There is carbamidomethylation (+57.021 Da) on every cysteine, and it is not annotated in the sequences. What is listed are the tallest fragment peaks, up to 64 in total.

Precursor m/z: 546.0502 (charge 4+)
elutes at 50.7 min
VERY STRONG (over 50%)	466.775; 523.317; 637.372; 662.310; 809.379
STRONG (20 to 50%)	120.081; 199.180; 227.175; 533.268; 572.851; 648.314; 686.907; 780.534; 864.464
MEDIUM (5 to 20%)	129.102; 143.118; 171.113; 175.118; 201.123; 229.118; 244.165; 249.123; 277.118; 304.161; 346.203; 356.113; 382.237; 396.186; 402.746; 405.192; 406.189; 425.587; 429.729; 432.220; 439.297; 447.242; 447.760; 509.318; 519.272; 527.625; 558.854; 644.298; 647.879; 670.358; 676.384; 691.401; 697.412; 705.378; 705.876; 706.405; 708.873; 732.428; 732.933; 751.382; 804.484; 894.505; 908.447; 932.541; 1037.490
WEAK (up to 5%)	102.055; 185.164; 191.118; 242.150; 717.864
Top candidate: VRHANIIQLVEVFETQER
Conf.: very high
Error: +0.7 ppm
Explained intensity: 72%
Stretches of unproven order: V1-I6
Peaks accounted for: 102.055 is immonium E; 120.081 is b2-NH3 2+; 175.118 is y1; 199.180 is int II-CO; 201.123 is int VE-CO; 227.175 is int II; 229.118 is int VE; 242.150 is int IQ; 249.123 is int FE-CO; 277.118 is int FE; 304.161 is y2; 346.203 is b6 2+; 382.237 is b10 3+; 396.186 is y6-H2O 2+; 402.746 is b7 2+; 405.192 is y6 2+; 432.220 is y3; 447.242 is b4-NH3; 466.775 is b8 2+; 523.317 is b9 2+; 533.268 is y4; 572.851 is b10 2+; 637.372 is b11 2+; 644.298 is y5-H2O; 662.310 is y5; 686.907 is b12 2+; 691.401 is b6; 804.484 is b7; 809.379 is y6; 908.447 is y7; 932.541 is b8; 1037.490 is y8

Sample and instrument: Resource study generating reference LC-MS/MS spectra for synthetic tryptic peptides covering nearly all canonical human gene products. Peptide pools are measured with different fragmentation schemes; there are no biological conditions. Sample conditions: run type: standard. Fragmentation was done with HCD. These are synthetic peptides, not a digest.